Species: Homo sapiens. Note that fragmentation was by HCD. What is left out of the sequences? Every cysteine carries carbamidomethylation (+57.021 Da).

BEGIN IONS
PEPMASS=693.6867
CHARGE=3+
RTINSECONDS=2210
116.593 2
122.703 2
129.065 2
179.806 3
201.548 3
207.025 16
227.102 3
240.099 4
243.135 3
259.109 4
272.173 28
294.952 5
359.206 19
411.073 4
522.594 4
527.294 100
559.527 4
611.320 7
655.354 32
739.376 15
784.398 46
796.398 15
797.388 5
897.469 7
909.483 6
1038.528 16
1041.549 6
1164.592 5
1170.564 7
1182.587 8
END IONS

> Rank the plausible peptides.
IRDPEQGLEGSLEQPASPR (99%)

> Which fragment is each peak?
227.102 is internal PE | 243.135 is internal LE | 272.173 is y2 | 359.206 is y3 | 527.294 is y5 | 611.320 is b5 | 655.354 is y6 | 739.376 is b6 | 784.398 is y7 | 796.398 is b7 | 909.483 is b8 | 1038.528 is b9 | 1182.587 is b11

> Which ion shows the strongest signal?
m/z 527.294 = y5; the last 5 residues (PASPR), charge 1+.

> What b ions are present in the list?
b5, b6, b7, b8, b9 and b11.